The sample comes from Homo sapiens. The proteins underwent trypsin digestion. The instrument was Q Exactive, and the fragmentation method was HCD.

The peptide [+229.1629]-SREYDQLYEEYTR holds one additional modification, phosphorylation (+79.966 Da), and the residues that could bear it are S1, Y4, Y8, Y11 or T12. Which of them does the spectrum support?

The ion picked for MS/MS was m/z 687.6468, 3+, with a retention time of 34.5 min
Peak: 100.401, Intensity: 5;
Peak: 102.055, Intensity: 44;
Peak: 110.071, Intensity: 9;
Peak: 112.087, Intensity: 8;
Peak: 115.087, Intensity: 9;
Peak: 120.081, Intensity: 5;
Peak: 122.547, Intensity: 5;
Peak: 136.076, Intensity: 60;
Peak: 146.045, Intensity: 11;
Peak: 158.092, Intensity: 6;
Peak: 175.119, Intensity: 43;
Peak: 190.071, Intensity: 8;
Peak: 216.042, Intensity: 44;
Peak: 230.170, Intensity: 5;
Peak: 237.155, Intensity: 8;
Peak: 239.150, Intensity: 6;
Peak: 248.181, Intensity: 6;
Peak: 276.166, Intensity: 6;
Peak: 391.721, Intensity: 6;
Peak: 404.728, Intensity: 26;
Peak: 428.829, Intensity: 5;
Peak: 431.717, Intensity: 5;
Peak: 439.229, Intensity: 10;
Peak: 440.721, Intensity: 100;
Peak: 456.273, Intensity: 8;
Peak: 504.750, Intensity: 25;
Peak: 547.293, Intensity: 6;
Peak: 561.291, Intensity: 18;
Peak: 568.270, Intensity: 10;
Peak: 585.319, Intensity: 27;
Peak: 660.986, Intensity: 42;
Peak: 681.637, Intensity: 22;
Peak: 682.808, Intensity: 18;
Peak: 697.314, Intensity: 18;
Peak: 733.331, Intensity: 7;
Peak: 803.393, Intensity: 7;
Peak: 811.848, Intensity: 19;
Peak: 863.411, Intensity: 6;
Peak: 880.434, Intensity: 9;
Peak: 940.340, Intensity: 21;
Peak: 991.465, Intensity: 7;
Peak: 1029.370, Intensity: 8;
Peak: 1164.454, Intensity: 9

Assigned site Y8: [+229.1629]-SREYDQLY[+79.9663]EEYTR. Supporting ion data: b8++ at 682.808, y5+ at 697.314 and b10++ at 811.848. Fit: Y8, not Y11. Checked against b5++ at 440.721, b6++ at 504.750 and y6+ at 940.340: Y8 fits, no fit for Y4. With the modification on Y8 there is a fit to b8++ at 682.808, y5+ at 697.314 and b10++ at 811.848; with it on T12 there is not.

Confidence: secure
Fragment ions: y1+ = 175.119; y2+ = 276.166; y3+ = 439.229; y4+ = 568.270; y5+ = 697.314; y6+ = 940.340; b2++ = 237.155; b5+ = 880.434; b5++ = 440.721; b6++ = 504.750; b7++ = 561.291; b8++ = 682.808; b10++ = 811.848; y1-NH3+ = 158.092; y8-NH3+ = 1164.454; b2-NH3+ = 456.273; b3-NH3+ = 585.319; b5-NH3+ = 863.411; b5-H2O++ = 431.717; b6-NH3+ = 991.465; prec-H2O+++ = 681.637; imm(E) = 102.055; imm(R-NH3) = 112.087; imm(Y) = 136.076; imm(Y(ph)) = 216.042; intact tag = 230.170